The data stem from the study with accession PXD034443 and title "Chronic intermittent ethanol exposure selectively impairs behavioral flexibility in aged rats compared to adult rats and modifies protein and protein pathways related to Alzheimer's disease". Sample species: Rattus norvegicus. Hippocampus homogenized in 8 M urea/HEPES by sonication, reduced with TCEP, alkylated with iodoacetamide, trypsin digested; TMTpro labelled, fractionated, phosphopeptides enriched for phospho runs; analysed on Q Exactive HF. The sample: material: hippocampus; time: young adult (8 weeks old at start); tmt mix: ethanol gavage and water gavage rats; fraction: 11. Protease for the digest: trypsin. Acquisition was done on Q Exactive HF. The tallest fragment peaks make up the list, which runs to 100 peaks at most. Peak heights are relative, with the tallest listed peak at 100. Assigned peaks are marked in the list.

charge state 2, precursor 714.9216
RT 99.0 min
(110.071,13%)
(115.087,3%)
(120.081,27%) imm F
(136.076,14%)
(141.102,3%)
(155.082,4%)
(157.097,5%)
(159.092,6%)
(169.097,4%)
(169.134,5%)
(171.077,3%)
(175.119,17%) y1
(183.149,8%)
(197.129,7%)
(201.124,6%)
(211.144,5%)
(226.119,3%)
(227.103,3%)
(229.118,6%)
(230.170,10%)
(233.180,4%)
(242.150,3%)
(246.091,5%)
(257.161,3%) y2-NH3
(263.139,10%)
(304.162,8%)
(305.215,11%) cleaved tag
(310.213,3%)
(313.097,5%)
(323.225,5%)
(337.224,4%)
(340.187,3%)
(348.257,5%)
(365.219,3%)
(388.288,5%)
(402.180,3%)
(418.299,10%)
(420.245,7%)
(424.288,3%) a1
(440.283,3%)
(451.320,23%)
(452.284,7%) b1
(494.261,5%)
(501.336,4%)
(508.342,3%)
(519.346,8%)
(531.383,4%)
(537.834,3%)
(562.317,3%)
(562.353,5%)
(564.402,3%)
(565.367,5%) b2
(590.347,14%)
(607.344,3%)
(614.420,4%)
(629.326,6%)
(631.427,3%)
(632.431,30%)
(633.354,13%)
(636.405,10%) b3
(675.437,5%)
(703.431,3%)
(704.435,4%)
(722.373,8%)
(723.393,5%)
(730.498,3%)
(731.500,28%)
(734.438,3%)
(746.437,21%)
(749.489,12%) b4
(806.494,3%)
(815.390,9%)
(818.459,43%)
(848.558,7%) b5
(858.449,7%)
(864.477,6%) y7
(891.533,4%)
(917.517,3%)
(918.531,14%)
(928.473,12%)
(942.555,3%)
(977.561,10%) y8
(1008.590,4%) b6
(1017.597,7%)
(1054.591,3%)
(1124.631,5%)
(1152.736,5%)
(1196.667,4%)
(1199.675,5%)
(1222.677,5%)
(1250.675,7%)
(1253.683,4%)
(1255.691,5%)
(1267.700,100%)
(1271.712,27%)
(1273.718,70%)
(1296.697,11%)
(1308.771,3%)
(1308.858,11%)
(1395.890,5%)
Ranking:
#1 (tmtpro)-FLALVC(cam)FVR (90%)
Calculated mass: 1427.8284 Da
Mass error: +0.2 ppm
Matched intensity: 13%
Bonds covered: 7 of 8
Protein: Ras-related GTP-binding protein (Rragd, A0A9K3Y831)
Location: 334-342
Organism: Rattus norvegicus
Neutral mass: 1427.829 Da